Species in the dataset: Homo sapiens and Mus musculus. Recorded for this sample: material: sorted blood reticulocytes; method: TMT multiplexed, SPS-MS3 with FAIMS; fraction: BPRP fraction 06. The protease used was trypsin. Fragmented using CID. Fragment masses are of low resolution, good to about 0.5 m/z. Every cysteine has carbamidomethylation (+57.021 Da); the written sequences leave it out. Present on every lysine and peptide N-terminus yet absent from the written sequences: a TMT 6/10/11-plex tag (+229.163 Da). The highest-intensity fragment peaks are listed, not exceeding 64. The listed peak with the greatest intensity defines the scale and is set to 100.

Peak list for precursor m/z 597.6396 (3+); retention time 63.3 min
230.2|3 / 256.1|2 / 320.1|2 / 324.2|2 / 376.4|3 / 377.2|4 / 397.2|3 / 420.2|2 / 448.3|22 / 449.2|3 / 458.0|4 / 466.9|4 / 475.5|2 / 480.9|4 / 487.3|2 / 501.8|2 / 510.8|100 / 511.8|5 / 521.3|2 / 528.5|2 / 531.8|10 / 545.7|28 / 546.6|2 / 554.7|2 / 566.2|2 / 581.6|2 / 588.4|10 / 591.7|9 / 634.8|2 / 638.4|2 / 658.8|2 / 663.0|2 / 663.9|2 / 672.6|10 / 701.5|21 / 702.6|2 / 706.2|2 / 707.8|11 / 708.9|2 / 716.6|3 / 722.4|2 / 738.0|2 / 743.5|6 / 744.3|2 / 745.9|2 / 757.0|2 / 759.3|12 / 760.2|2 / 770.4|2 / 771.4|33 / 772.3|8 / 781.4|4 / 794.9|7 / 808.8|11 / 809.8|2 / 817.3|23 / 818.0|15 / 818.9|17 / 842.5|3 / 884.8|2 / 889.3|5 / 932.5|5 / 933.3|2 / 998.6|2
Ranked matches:
#1 FAPPEAPEPWSGVR + a sodium ion in place of a proton (+21.982 Da) (site open) (possible)
Peaks accounted for:
230.2|3 [n/a] / 256.1|2 [n/a] / 320.1|2 [n/a] / 324.2|2 [n/a] / 376.4|3 [n/a] / 377.2|4 [b1] / 397.2|3 [n/a] / 420.2|2 [n/a] / 448.3|22 [b2] / 449.2|3 [b2 13C] / 458.0|4 [n/a] / 466.9|4 [n/a] / 475.5|2 [n/a] / 480.9|4 [n/a] / 487.3|2 [n/a] / 501.8|2 [y9-H2O^2+] / 510.8|100 [y9^2+] / 511.8|5 [n/a] / 521.3|2 [n/a] / 528.5|2 [n/a] / 531.8|10 [n/a] / 545.7|28 [b8^2+] / 546.6|2 [n/a] / 554.7|2 [n/a] / 566.2|2 [n/a] / 581.6|2 [n/a] / 588.4|10 [n/a] / 591.7|9 [parent-H2O^3+] / 634.8|2 [n/a] / 638.4|2 [n/a] / 658.8|2 [n/a] / 663.0|2 [n/a] / 663.9|2 [n/a] / 672.6|10 [y12^2+] / 701.5|21 [y6] / 702.6|2 [y6 13C] / 706.2|2 [n/a] / 707.8|11 [y13^2+] / 708.9|2 [n/a] / 716.6|3 [n/a] / 722.4|2 [n/a] / 738.0|2 [n/a] / 743.5|6 [a5] / 744.3|2 [n/a] / 745.9|2 [n/a] / 757.0|2 [n/a] / 759.3|12 [b12^2+] / 760.2|2 [n/a] / 770.4|2 [n/a] / 771.4|33 [b5] / 772.3|8 [b5 13C] / 781.4|4 [n/a] / 794.9|7 [n/a] / 808.8|11 [b13^2+] / 809.8|2 [n/a] / 817.3|23 [n/a] / 818.0|15 [n/a] / 818.9|17 [n/a] / 842.5|3 [b6] / 884.8|2 [n/a] / 889.3|5 [n/a] / 932.5|5 [n/a] / 933.3|2 [n/a] / 998.6|2 [n/a]